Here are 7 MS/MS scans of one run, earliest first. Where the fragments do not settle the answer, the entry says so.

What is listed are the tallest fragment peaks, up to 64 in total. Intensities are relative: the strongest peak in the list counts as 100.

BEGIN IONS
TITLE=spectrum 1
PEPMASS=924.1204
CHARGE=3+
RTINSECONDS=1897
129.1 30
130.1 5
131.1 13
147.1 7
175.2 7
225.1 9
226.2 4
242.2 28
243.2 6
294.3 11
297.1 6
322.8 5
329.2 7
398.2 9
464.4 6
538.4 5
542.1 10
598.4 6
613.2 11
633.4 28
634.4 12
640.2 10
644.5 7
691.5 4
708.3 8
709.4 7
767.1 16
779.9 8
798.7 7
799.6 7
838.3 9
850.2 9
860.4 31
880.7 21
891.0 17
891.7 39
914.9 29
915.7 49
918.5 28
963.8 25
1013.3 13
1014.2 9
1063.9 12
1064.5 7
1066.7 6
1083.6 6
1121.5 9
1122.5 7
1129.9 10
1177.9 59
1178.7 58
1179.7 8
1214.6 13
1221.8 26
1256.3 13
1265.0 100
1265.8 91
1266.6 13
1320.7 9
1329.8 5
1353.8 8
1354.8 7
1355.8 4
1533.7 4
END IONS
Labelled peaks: [(175.2, "y1"), (225.1, "b2-NH3"), (242.2, "b2"), (329.2, "b3"), (398.2, "b4-H2O"), (613.2, "y11^2"), (644.5, "b6"), (918.5, "parent-H2O^3"), (963.8, "y18^2"), (1013.3, "y19^2"), (1064.5, "y20^2"), (1129.9, "y21^2"), (1177.9, "y22^2"), (1221.8, "y23^2"), (1256.3, "y24-H2O^2"), (1265.0, "y24^2")]
Peptide: IQSSPMTVISEGEGEPAEPADN(+0.98)KARR
Conf.: weak
Alternatives: IQSSPMTVISEGEGEPAEPADNKARR via the M+1 peak - weak
Either deamidation, or the instrument picked a heavier isotope.
Protein's organism: Mus musculus
Neutral mass: 2769.339 Da

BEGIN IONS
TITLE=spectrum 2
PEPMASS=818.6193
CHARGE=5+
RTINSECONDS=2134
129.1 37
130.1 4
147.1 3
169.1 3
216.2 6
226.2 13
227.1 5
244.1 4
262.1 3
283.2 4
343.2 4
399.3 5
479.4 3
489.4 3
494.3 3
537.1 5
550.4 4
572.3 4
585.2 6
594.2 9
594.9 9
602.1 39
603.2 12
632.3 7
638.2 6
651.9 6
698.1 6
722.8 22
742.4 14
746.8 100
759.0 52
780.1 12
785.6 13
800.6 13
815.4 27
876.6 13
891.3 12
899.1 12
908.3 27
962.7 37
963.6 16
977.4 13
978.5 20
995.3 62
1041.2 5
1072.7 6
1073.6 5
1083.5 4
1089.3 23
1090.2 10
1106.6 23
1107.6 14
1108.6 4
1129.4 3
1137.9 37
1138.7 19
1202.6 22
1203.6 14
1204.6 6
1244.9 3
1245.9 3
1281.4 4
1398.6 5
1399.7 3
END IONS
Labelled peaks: [(129.1, "y1-H2O"), (147.1, "y1"), (216.2, "a2"), (226.2, "b2-H2O"), (262.1, "y2"), (343.2, "b3"), (399.3, "y3"), (489.4, "y8^2"), (572.3, "b5"), (602.1, "y10^2 or b11^2"), (742.4, "b22^3"), (759.0, "y22^3"), (780.1, "b23^3"), (800.6, "b15^2"), (876.6, "y16^2"), (899.1, "b17-H2O^2"), (908.3, "b17^2"), (962.7, "y28^3"), (977.4, "y8"), (978.5, "b9"), (995.3, "b30^3 or y29^3"), (1089.3, "y21^2"), (1106.6, "b10"), (1107.6, "b10 M+1"), (1137.9, "y22^2"), (1202.6, "y10"), (1398.6, "y12"), (1399.7, "y12 M+1")]
Peptide: KDVNDTASFKPPEVASKPPGASLAGPKPVPQSQFSEHDK via the M+1 peak
Conf.: moderate
Alternatives: KDVNDTASFKPPEVASKPPGASLAGPKPVPQ(+0.98)SQFSEHDK - very weak
Protein's organism: Mus musculus
Neutral mass: 4088.060 Da (M+1 peak)

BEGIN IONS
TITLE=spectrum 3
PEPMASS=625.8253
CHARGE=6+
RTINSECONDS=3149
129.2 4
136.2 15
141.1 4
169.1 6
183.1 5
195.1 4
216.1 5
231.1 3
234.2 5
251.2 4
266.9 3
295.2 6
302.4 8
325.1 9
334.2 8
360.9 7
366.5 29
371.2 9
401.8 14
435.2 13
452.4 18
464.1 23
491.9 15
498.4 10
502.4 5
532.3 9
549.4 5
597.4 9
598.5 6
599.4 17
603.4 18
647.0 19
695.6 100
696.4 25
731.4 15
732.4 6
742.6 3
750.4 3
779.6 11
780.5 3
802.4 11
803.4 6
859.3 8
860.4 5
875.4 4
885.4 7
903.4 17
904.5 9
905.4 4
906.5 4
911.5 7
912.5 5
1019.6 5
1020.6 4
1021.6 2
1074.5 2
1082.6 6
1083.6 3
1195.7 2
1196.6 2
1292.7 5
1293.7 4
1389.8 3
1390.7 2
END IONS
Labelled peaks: [(136.2, "Y immonium"), (216.1, "y2-H2O"), (234.2, "y2"), (366.5, "b6^2"), (371.2, "y3"), (401.8, "b7^2"), (435.2, "b3"), (452.4, "b8^2"), (491.9, "b9-H2O^2"), (498.4, "y9^2"), (532.3, "b4"), (549.4, "b10^2"), (603.4, "b5"), (647.0, "y12^2"), (695.6, "y13^2"), (731.4, "b6"), (732.4, "b6 M+1"), (779.6, "y15^2"), (802.4, "b7"), (885.4, "b8-H2O"), (903.4, "b8"), (904.5, "b8 M+1"), (1082.6, "y10"), (1083.6, "y10 M+1"), (1195.7, "y11"), (1292.7, "y12"), (1293.7, "y12 M+1"), (1389.8, "y13"), (1390.7, "y13 M+1")]
Peptide: RYDPAQATPPPPPLPSQYSQPAPPLSSSSLHIHSK via the M+1 peak
Conf.: strong
Explained intensity: 63%
Cleavages seen: 15 of 34
Protein's organism: Mus musculus
Neutral mass: 3748.908 Da (M+1 peak)
Order not shown by the fragments: R1-D3, P11-Q20, P21-A22, S27-I32, S34-K35

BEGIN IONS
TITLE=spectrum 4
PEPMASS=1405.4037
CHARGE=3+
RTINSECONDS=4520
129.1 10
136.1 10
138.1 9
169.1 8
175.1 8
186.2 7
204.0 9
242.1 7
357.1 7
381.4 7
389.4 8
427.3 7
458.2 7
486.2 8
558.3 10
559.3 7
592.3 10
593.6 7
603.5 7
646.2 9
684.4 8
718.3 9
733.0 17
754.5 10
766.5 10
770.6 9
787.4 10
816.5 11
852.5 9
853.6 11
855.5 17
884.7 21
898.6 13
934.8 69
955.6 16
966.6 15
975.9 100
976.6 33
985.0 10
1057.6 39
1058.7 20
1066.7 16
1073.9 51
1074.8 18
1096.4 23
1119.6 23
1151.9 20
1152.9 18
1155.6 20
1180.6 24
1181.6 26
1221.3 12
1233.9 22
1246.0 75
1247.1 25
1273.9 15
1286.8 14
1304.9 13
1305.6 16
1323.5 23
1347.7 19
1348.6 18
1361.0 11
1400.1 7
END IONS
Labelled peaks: [(129.1, "y1-H2O"), (136.1, "Y immonium"), (357.1, "y3-NH3"), (558.3, "y5"), (684.4, "y13^2"), (733.0, "y14^2"), (766.5, "b13^2"), (770.6, "y7-NH3"), (787.4, "y7 or a7"), (884.7, "y8"), (898.6, "b15^2 or y17^2"), (955.6, "y9"), (966.6, "y19-H2O^2"), (975.9, "y19^2"), (1057.6, "b9-H2O"), (1058.7, "b9-H2O M+1"), (1073.9, "y21^2"), (1151.9, "y23^2"), (1180.6, "b21^2")]
Peptide: FVPREEGPYEVEVTYDGVPVPGSPFPLEAVAPTKPSKVK via the M+2 peak
Conf.: strong
Explained intensity: 36%
Cleavages seen: 10 of 38
Protein's organism: Mus musculus
Neutral mass: 4213.189 Da (M+2 peak)
Order not shown by the fragments: F1-V13, T14-D16, G17-V18, P19-V20, G22-F25, L27-V30, P32-K34, P35-K39

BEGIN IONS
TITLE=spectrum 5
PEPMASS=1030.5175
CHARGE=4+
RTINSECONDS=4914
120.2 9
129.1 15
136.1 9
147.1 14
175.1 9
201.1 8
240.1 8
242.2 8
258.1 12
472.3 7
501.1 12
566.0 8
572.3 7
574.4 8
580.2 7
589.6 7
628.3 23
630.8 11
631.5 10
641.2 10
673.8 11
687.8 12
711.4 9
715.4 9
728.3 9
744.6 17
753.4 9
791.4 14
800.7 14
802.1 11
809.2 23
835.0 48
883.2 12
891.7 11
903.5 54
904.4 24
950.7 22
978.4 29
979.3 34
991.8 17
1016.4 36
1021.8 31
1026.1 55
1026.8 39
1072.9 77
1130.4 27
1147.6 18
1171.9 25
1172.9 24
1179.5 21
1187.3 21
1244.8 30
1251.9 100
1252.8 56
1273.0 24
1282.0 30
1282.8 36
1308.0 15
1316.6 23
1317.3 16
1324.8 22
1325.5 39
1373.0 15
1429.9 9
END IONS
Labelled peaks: [(120.2, "F immonium"), (129.1, "y1-H2O"), (147.1, "y1"), (258.1, "y2-NH3"), (472.3, "y4-NH3"), (501.1, "b9^2"), (574.4, "b10^2"), (630.8, "b11^2"), (687.8, "b12^2"), (744.6, "b13^2"), (835.0, "y22^3"), (903.5, "b8"), (904.4, "b8 M+1"), (1026.1, "parent-H2O^4"), (1072.9, "y28^3"), (1130.4, "b10-NH3"), (1147.6, "b10"), (1244.8, "y10"), (1251.9, "y22^2"), (1316.6, "y23^2"), (1324.8, "b35^3"), (1373.0, "y24^2"), (1429.9, "y25^2")]
Peptide: GRNSEMLDPFLNLEPFSSRPPGAMETEEERLVTIQK via the M+1 peak
Conf.: moderate
Alternatives: GRNSEMLDPFLNLEPFSSRPPGAMETEEERLVTIQ(+0.98)K - very weak
Either deamidation, or the instrument picked a heavier isotope.
Protein's organism: Mus musculus
Neutral mass: 4118.041 Da (M+1 peak)

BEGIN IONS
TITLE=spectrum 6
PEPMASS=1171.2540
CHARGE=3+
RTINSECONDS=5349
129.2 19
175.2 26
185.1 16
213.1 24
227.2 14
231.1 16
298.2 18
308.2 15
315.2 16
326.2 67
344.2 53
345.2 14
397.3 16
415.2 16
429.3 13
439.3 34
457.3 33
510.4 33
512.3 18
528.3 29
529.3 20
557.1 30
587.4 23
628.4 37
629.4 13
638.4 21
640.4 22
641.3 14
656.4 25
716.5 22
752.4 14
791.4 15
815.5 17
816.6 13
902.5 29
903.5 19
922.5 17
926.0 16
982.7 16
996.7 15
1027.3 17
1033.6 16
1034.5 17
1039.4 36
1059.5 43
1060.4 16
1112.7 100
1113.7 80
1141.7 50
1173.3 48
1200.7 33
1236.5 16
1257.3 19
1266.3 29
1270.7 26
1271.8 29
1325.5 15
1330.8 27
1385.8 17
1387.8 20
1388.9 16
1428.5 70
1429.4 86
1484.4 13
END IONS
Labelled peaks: [(175.2, "y1"), (213.1, "b2-H2O"), (231.1, "b2"), (326.2, "b3-H2O"), (344.2, "b3"), (429.3, "a4"), (439.3, "b4-H2O"), (457.3, "b4"), (510.4, "b5-H2O"), (512.3, "y4-H2O"), (528.3, "b5"), (557.1, "y10^2"), (587.4, "y5"), (628.4, "a6"), (638.4, "b6-H2O"), (656.4, "b6"), (716.5, "y6"), (815.5, "y7"), (902.5, "y8"), (903.5, "y8 M+1"), (1112.7, "y10"), (1113.7, "y10 M+1"), (1270.7, "y12"), (1385.8, "y13"), (1428.5, "y26^2")]
Peptide: ETLLAQPVEWKPSGTEQCQDASPLSVEGELLR via the M+1 peak
Conf.: weak
Alternatives: ETLLAQPVEWKPSGTEQ(+0.98)CQDASPLSVEGELLR - very weak; ETLLAQPVEWKPSGTEQCQ(+0.98)DASPLSVEGELLR - very weak
Protein's organism: Mus musculus
Neutral mass: 3510.740 Da (M+1 peak)

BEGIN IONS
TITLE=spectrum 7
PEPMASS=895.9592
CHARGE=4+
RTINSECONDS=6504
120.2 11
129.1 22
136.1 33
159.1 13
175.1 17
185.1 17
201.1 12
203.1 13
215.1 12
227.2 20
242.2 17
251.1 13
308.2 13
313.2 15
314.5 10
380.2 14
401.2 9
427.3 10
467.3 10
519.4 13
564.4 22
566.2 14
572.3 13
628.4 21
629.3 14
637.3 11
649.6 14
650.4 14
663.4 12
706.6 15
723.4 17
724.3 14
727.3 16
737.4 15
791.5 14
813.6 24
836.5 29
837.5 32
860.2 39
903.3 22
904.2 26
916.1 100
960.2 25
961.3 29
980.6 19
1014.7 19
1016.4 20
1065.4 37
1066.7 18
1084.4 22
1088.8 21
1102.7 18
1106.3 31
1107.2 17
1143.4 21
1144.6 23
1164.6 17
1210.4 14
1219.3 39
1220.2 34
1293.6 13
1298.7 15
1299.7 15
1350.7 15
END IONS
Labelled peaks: [(136.1, "Y immonium"), (175.1, "y1"), (185.1, "b2-H2O"), (201.1, "y3^2"), (203.1, "b2"), (401.2, "y3"), (564.4, "y4"), (663.4, "y5"), (723.4, "b6"), (836.5, "b7"), (860.2, "y15^2"), (960.2, "y17^2"), (1014.7, "b18-H2O^2"), (1106.3, "y19^2"), (1144.6, "b20^2"), (1219.3, "y21^2"), (1293.6, "y11")]
Peptide: TTYLEDLPPLPEYELSPSKLGDEVDDVYLIR via the M+1 peak
Conf.: strong
Explained intensity: 29%
Cleavages seen: 12 of 30
Protein's organism: Mus musculus
Neutral mass: 3579.808 Da (M+1 peak)
Order not shown by the fragments: Y3-D6, P8-L10, P11-E12, Y13-E14, L15-S16, P17-L20, G21-D26

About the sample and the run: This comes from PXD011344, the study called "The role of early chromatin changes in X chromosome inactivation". Source organism: Mus musculus. The sample: strain: TX1072 female embryonic stem cell line or derived clone; material: embryonic stem cell nuclear extract; extract: anti-FLAG immunoprecipitation, on-bead digest. Protein cleavage by trypsin. Fragmentation by HCD; spectra measured on Orbitrap Fusion. Fragment m/z values are accurate only to about 0.5.